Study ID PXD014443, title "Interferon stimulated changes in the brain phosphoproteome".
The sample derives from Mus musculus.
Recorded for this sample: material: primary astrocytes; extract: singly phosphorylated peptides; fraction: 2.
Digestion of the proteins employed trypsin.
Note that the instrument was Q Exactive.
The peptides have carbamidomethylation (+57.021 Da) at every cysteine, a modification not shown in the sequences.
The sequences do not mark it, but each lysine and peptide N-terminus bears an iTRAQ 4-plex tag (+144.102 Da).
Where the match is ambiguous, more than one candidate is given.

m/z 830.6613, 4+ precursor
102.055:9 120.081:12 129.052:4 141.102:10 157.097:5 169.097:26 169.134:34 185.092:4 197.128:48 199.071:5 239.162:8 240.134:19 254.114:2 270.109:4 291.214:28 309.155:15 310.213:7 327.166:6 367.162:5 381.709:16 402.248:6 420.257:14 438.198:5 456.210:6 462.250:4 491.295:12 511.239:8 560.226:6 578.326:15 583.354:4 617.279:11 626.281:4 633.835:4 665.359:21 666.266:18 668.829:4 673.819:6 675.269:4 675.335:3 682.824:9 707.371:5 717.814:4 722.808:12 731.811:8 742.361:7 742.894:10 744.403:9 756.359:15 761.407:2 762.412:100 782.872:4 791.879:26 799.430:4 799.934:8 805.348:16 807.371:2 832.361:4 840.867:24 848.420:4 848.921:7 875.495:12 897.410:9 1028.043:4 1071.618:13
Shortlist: {"RRGS(+79.97)GS(+79.97)VDETLFALPAASEPVIPSSAEK": 0.99}
PTMs: phosphorylation on S4 and phosphorylation on S6; Calculated monoisotopic mass: 3318.6142 Da; Intensity explained: 83%; Cleavages seen: 14 of 27; Protein: Reticulon-4 (Rtn4, Q99P72); Location: 162-189; Neutral mass: 3318.616 Da; Stretches of unproven order: R1-D8, E9-T10, P15-E19, P20-V21
Fragment matches: 102.055 = Imm-E, 120.081 = Imm-F, 141.102 = internal-PA-CO, 157.097 = internal-PS-CO, 169.097 = internal-PA, 169.134 = internal-PV-CO, 185.092 = internal-PS, 197.128 = internal-PV, 240.134 = internal-PAA, 291.214 = y1, 310.213 = internal-PVI, 327.166 = internal-PAAS, 381.709 = y6 2+, 402.248 = y2-H2O, 420.257 = y2, 456.210 = internal-PAASE, 491.295 = y3, 511.239 = b8-H3PO4 2+, 560.226 = b8 2+, 578.326 = y4, 583.354 = b4-H3PO4, 626.281 = b10-H3PO4 2+, 665.359 = y5, 666.266 = b10-H2O 2+, 675.269 = b10 2+, 682.824 = b11-H3PO4 2+, 722.808 = b11-H2O 2+, 731.811 = b11 2+, 744.403 = y6-H2O, 756.359 = b12-H3PO4 2+, 762.412 = y6, 791.879 = b13-H3PO4 2+, 805.348 = b12 2+, 807.371 = b6-H3PO4, 832.361 = b13-NH3 2+, 840.867 = b13 2+, 848.420 = b14-H3PO4 2+, 848.921 = b14-H3PO4 2+ iso1, 875.495 = y7, 897.410 = b14 2+, 1071.618 = y9